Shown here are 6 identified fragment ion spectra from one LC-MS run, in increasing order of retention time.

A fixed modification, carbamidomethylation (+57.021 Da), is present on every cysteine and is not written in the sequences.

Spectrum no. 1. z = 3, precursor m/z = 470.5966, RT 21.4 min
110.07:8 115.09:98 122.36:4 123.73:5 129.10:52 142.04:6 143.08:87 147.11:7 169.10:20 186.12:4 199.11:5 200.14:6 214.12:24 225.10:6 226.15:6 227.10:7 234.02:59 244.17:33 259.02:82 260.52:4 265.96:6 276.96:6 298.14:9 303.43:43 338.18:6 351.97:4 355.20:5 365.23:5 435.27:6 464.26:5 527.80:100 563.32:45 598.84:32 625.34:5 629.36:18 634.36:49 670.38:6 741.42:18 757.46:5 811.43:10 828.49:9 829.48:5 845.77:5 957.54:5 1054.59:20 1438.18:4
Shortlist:
#1 AAAAAPEAKKEQPK (confidence 99%)
Theoretical neutral mass: 1408.7674 Da
Mass error: +0.4 ppm
Explained intensity: 68%
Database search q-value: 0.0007
Precursor neutral mass: 1408.768 Da
Order taken from the database: K10-Q12
Interpreted peaks:
- 115.09: a2
- 129.10: y1-H2O
- 143.08: b2
- 147.11: y1
- 169.10: internal AP
- 186.12: a3
- 199.11: internal PE-CO
- 200.14: internal AK
- 214.12: b3
- 226.15: y2-H2O
- 227.10: internal PE
- 244.17: y2
- 298.14: internal APE
- 338.18: b5-H2O
- 355.20: y3-NH3
- 527.80: y9^2
- 563.32: y10^2
- 598.84: y11^2
- 629.36: y5
- 634.36: y12^2
- 757.46: y6
- 828.49: y7
- 957.54: y8
- 1054.59: y9

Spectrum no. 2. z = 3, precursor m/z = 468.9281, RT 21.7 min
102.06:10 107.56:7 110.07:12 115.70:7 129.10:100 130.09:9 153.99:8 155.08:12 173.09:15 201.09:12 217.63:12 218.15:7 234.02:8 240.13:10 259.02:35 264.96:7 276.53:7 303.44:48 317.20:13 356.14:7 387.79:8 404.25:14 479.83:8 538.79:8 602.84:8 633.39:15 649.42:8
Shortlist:
#1 AEKAAATETKVSAK (confidence 90%)
Theoretical neutral mass: 1403.7620 Da
Mass error: +0.3 ppm
Explained intensity: 51%
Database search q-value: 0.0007
Precursor neutral mass: 1403.762 Da
Order taken from the database: A1-E2, A4-E8, T9-K10, V11-S12, A13-K14
Interpreted peaks:
- 102.06: immonium E
- 129.10: y1-H2O
- 130.09: y1-NH3
- 173.09: a2
- 201.09: b2
- 218.15: y2
- 317.20: y6^2
- 404.25: y4
- 538.79: y11^2
- 602.84: y12^2
- 633.39: y6

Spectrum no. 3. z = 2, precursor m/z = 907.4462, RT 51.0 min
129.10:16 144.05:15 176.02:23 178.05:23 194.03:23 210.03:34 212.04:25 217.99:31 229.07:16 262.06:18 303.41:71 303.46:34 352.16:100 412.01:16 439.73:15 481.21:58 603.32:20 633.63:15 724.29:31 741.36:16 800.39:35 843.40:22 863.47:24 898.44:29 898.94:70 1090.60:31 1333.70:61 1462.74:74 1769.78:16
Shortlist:
#1 (ac)-TAHENEVQLFNRGEK (confidence 99%)
Theoretical neutral mass: 1812.8755 Da
Mass error: +1.3 ppm
Explained intensity: 59%
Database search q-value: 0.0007
Precursor neutral mass: 1812.878 Da
Order taken from the database: T1-A2, N5-E6, V7-Q8, L9-F10, N11-R12, G13-K15
Interpreted peaks:
- 129.10: y1-H2O
- 352.16: b3
- 481.21: b4
- 603.32: y5
- 724.29: b6
- 741.36: b12^2
- 800.39: y13^2
- 863.47: y7
- 898.44: precursor-H2O^2
- 898.94: precursor-NH3^2
- 1090.60: y9
- 1333.70: y11
- 1462.74: y12

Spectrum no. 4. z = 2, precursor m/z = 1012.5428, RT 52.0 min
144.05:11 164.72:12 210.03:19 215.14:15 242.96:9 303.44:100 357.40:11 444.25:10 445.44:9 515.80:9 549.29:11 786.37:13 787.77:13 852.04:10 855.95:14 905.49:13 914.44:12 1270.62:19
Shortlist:
#1 TIVGGVKVQDLQNGNGPEAK (confidence 90%)
Theoretical neutral mass: 2023.0698 Da
Mass error: +0.6 ppm
Explained intensity: 30%
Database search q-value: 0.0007
Precursor neutral mass: 2023.071 Da
Order taken from the database: T1-I2, G4-V8, Q9-L11, N13-G16, P17-K20
Interpreted peaks:
- 215.14: b2
- 444.25: y4
- 786.37: y8
- 855.95: y17^2
- 905.49: y18^2
- 914.44: y9
- 1270.62: y12

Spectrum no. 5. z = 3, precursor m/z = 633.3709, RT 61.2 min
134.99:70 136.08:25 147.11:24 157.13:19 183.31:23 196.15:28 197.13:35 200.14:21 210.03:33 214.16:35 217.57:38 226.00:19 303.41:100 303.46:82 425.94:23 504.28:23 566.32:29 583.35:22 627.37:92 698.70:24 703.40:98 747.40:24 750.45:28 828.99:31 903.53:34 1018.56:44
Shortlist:
#1 QLVNKLALDSIAKDIEK (confidence 90%)
Theoretical neutral mass: 1897.0884 Da
Mass error: +1.3 ppm
Explained intensity: 45%
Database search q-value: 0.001
Precursor neutral mass: 1897.091 Da
Order taken from the database: Q1-L2, V3-K5, L6-A7, S10-I11, A12-E16
Interpreted peaks:
- 147.11: y1
- 200.14: internal AK
- 214.16: a2
- 566.32: y10^2
- 583.35: b5
- 627.37: precursor-H2O^3
- 703.40: y6
- 750.45: b7-NH3
- 828.99: y15^2
- 903.53: y8
- 1018.56: y9

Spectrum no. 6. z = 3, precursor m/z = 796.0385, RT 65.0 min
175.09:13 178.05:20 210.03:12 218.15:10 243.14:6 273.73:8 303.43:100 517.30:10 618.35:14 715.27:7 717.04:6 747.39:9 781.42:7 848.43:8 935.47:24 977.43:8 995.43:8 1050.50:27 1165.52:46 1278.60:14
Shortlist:
#1 AMTYEEAQALIDDSTETGEIAK (confidence 90%)
Theoretical neutral mass: 2385.0894 Da
Mass error: +1.8 ppm
Explained intensity: 51%
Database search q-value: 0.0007
Precursor neutral mass: 2385.094 Da
Order taken from the database: A1-A9, G18-I20, A21-K22
Interpreted peaks:
- 175.09: a2
- 218.15: y2
- 517.30: y5
- 618.35: y6
- 747.39: y7
- 848.43: y8
- 935.47: y9
- 995.43: b9
- 1050.50: y10
- 1165.52: y11
- 1278.60: y12

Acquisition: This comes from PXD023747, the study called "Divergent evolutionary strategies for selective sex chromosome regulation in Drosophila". The analysed material came from Drosophila virilis. FLAG pull-down; on-bead trypsin digestion, reduction, alkylation, desalting; Ultimate 3000 nanoLC, 15 cm ReproSil C18-AQ column, 50-min acetonitrile gradient; Q Exactive HF, data-dependent top-10 acquisition, label-free. Conditions of this sample: treatment: FLAG pull-down of MSL2vir-FLAG; extract: anti-FLAG affinity purification, on-bead tryptic digest. The peptides come from proteins digested with trypsin. MS2 spectra: HCD, acquired on Q Exactive HF.